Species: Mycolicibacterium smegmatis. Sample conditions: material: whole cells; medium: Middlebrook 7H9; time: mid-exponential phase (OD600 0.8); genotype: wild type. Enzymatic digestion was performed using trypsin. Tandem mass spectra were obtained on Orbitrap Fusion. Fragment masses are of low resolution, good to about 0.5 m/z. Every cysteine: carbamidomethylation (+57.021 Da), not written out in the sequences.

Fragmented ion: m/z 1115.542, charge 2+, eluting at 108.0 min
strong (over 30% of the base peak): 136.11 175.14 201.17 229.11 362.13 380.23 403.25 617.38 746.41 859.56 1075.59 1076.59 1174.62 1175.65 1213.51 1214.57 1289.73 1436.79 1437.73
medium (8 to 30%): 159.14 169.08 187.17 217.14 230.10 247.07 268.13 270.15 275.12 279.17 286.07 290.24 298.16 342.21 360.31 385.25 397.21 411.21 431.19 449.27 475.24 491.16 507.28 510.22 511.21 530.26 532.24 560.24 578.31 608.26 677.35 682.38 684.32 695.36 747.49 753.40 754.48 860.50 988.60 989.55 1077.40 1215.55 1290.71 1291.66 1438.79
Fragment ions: 136.11 immonium Y; 175.14 y1; 201.17 a2; 229.11 b2; 290.24 y2; 385.25 y3-18; 403.25 y3; 507.28 b4; 608.26 b5; 617.38 y5; 677.35 b6-18; 695.36 b6; 746.41 y6; 747.49 y6 13C; 859.56 y7; 860.50 y7 13C; 988.60 y8; 989.55 y8 13C; 1075.59 y9; 1076.59 y9 13C; 1174.62 y10; 1175.65 y10 13C; 1289.73 y11; 1290.71 y11 13C; 1436.79 y12; 1437.73 y12 13C
Peptide candidates:
* VEYDTSVFDVSEIETLIDR [0.99]
Chemical formula: C98H152N22O37
Cleavages seen: 15 of 18
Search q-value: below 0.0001
Observed mass: 2229.069 Da